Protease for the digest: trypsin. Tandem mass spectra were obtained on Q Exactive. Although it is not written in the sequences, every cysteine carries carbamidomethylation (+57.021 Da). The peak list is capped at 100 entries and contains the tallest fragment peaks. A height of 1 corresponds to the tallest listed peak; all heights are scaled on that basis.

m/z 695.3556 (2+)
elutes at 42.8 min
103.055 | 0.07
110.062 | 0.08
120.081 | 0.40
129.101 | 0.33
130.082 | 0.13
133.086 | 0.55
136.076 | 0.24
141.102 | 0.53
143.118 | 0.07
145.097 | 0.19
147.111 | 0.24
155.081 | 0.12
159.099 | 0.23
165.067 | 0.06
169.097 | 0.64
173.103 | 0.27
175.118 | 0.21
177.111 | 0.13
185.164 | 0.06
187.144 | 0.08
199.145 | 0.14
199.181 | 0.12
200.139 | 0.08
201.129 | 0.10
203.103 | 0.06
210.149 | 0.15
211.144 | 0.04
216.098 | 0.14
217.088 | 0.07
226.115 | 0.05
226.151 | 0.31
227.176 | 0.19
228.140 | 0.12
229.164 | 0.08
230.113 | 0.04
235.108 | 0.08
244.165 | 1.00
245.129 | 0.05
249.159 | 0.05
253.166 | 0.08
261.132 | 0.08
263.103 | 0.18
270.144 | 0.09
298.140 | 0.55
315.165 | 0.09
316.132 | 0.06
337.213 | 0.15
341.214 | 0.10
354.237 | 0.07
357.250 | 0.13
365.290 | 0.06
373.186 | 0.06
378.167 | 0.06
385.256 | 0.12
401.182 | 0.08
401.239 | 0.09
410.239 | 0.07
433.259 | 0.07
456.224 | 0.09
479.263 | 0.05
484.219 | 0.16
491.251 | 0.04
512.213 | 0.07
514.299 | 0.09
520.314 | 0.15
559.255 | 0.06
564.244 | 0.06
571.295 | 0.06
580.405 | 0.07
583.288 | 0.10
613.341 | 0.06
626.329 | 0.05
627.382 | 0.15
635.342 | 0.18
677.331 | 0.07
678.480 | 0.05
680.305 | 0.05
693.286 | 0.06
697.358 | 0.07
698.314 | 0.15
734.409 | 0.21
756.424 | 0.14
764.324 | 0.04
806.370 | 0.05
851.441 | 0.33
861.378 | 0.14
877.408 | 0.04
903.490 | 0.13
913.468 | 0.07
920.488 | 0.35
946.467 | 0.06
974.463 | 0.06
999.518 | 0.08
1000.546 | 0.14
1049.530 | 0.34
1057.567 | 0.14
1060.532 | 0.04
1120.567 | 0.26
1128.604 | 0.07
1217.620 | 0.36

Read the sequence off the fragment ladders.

The precursor at m/z 695.3556 with charge 2+ has a neutral mass of 1388.697 Da.

y ions: C-terminus first, starting mass water plus a proton (19.018):
y1 147.111: +128.093 = K
y2 244.165: +97.054 = P
y3 357.250: +113.085 = L/I
y4 520.314: +163.064 = Y
y5 635.342: +115.028 = D
y6 734.409: +99.067 = V
y7 920.488: +186.079 = W
y8 1049.530: +129.042 = E
y9 1120.567: +71.037 = A
y10 1217.620: +97.053 = P
Interval from the last y ion to the full peptide (MH+): 172.08 = tentatively A + T, order unknown

Partial sequence: [172.08 Da]PAEWVDYLPK. Leu and Ile weigh the same, so both are written L.

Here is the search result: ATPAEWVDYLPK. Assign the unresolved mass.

172.08: AT, 172.085 by calculation
Calculated mass 1388.698 Da; observed 1388.697 Da.

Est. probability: 99%
What each peak is:
y2: 244.165
internal PAE: 298.140
y10: 1217.620
y7: 920.488
y8: 1049.530
y1-H2O: 129.101
y9: 1120.567
y1: 147.111
immonium Y: 136.076
y6: 734.409
a2: 145.097
y5: 635.342
internal PAEW: 484.219
internal PAEWVD: 698.314
y4: 520.314
y3: 357.250
b2-H2O: 155.081
internal PAEWV: 583.288
b3: 270.144
internal WVD: 401.182
internal VDY: 378.167
internal WVDY: 564.244
internal VDYL: 491.251